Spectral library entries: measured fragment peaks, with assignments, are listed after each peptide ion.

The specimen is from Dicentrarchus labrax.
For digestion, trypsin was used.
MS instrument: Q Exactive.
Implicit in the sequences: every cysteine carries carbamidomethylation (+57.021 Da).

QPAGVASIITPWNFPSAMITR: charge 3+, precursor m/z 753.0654
159.092 : 0.083 <imm. W>
169.097 : 0.069 <internal-PA>
175.119 : 0.059 <y1>
200.139 : 0.039
208.108 : 0.031 <b2-H2O>
215.139 : 0.049 <internal-IT>
217.133 : 0.047 <internal-FP-CO>
234.123 : 0.034
245.128 : 0.053 <internal-FP>
252.134 : 0.040 <y4-NH3++>
256.129 : 0.035 <internal-PSA>
256.144 : 0.173 <internal-PW-CO>
276.166 : 0.038 <y2>
284.139 : 0.218 <internal-PW>
301.129 : 0.051 <internal-WN>
309.156 : 0.034
316.165 : 0.052
325.187 : 0.033 <internal-PAGV>
337.150 : 0.119 <b4-NH3>
358.212 : 0.037
370.188 : 0.030
387.169 : 0.042 <internal-PSAM>
388.210 : 0.073 <y7++>
389.250 : 0.033 <y3>
396.224 : 0.056 <internal-PAGVA>
398.182 : 0.283 <internal-PWN>
408.224 : 0.183
436.219 : 0.248 <b5-NH3>
460.763 : 0.048
499.230 : 0.035 <internal-TPWN>
507.256 : 0.137 <b6-NH3>
517.256 : 0.047
520.291 : 0.042 <y4>
545.250 : 0.083 <internal-PWNF>
575.293 : 0.030
576.276 : 0.049
578.329 : 0.031
591.328 : 0.058 <y5>
593.303 : 0.093 <b7-H2O>
594.297 : 0.033
611.314 : 0.062 <b7>
660.331 : 0.043 <y11++>
678.356 : 0.139 <y6>
689.361 : 0.056
706.388 : 0.176 <b8-H2O>
724.398 : 0.097 <b8>
758.388 : 0.033 <y7-NH3>
775.412 : 1.000 <y7>
819.471 : 0.088 <b9-H2O>
837.482 : 0.054 <b9>
902.509 : 0.050
912.429 : 0.045
920.519 : 0.136 <b10-H2O>
922.480 : 0.262 <y8>
938.531 : 0.054 <b10>
1019.499 : 0.047 <y9-NH3>
1036.524 : 0.380 <y9>
1075.492 : 0.063
1188.572 : 0.038
1189.575 : 0.041
1222.603 : 0.101 <y10>
1302.632 : 0.057 <y11-NH3>
1319.656 : 0.269 <y11>
1420.703 : 0.036 <y12>
Estimated confidence: 99%